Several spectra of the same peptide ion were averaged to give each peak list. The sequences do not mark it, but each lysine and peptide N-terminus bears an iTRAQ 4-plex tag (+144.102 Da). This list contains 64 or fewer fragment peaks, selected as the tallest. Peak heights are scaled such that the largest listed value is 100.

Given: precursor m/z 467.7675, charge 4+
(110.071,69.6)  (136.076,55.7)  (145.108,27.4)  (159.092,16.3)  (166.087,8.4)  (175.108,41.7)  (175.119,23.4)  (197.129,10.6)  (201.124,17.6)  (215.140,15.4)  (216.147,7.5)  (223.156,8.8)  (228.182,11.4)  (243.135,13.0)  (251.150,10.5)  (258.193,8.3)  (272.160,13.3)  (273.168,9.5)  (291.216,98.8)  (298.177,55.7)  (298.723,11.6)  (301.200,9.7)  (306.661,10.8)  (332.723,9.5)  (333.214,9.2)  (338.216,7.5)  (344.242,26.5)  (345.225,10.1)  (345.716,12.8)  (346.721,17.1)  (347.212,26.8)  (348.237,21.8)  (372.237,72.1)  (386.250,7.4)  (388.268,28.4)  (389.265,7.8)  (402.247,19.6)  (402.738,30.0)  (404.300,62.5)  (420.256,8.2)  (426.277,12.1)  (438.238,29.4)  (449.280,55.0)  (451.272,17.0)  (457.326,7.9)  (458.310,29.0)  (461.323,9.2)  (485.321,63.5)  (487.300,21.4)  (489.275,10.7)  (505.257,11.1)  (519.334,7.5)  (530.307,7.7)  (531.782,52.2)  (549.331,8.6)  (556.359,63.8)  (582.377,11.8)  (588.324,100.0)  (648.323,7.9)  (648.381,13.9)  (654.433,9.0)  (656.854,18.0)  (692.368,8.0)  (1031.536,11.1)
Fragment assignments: 110.071 -> immonium H | 145.108 -> intact tag | 215.140 -> internal-LE-CO | 216.147 -> b1 | 223.156 -> internal-HL-CO | 243.135 -> internal-LE | 251.150 -> internal-HL | 273.168 -> b2 | 291.216 -> y1 | 338.216 -> y4++ | 344.242 -> a3 | 347.212 -> b6++ | 372.237 -> b3 | 402.738 -> y5++ | 404.300 -> y2 | 438.238 -> y9+++ | 457.326 -> a4 | 485.321 -> b4 | 531.782 -> y7++ | 556.359 -> b5 | 588.324 -> y8++ | 656.854 -> y9++ | 692.368 -> y10++
Ranked matches:
- AGVLAHLEEERDLK (confidence 0.99)
Modifications: only the fixed ones
Elemental formula: C76[13C]6H138N22[15N]2O25
Theoretical neutral mass: 1867.0407 Da
Intensity explained: 55%

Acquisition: Biological source: Plasmodium falciparum. Fragmentation by HCD.